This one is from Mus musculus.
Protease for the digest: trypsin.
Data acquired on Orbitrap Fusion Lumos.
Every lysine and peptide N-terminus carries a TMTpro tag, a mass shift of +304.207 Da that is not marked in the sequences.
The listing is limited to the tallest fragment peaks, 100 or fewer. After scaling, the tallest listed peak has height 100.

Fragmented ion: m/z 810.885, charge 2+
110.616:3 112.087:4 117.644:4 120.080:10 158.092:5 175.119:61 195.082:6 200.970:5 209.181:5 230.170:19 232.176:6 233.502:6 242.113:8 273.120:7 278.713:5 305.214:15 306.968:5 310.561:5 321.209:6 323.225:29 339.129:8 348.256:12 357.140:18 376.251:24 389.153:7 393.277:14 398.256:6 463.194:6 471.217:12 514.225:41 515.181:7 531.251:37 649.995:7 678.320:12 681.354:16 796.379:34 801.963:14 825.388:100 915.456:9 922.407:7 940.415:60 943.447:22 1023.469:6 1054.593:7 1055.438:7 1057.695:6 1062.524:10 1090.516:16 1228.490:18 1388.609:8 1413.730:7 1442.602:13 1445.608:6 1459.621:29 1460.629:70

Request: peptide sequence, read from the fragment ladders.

Neutral precursor mass: 1619.755 Da, from m/z 810.885 at charge 2+.

y-ion series, C-terminus onward, starting at 19.018 (water plus a proton):
y1 175.119: +156.101 = R
y(n) 531.251: +356.132 = an unread stretch
y(n) 678.320: +147.069 = F
y(n) 825.388: +147.068 = F
y(n) 940.415: +115.027 = D
y(n) 1055.438: +115.023 = D
Whole peptide (MH+) minus the last y ion: 565.32 = possibly F + N, after taking off the terminal +304.21 (order not shown)

Series: b; read from: N-terminus; start: a proton (1.007):
b1 376.251: +375.244 = A with the terminal +304.21
b(n) 681.354: +305.103 = an unread stretch
b(n) 796.379: +115.025 = D
b(n) 943.447: +147.068 = F
b(n) 1090.516: +147.069 = F

Between the cleavages of b 376.251 and y 1055.438, by the precursor mass: 190.08 = W(+3.99)

Sequence with mass gaps: AW[Trp->Kynurenin]DDFF[gap 356.132]R.

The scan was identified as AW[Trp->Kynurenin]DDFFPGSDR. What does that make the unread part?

356.132: PGSD, 356.133 by calculation
Peptide mass: 1619.754 Da (calculated).

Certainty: strong, 90%
Annotated peaks: 112.087: R-NH3 immonium, 120.080: F immonium, 158.092: y1-NH3, 175.119: y1, 242.113: internal-PGS, 273.120: y2-NH3, 305.214: cleaved tag, 348.256: a1, 357.140: internal-PGSD, 376.251: b1, 514.225: y5-NH3, 531.251: y5, 678.320: y6, 681.354: b3, 796.379: b4, 825.388: y7, 915.456: a5, 922.407: y8-H2O, 940.415: y8, 943.447: b5, 1055.438: y9, 1062.524: a6, 1090.516: b6, 1228.490: y10-NH3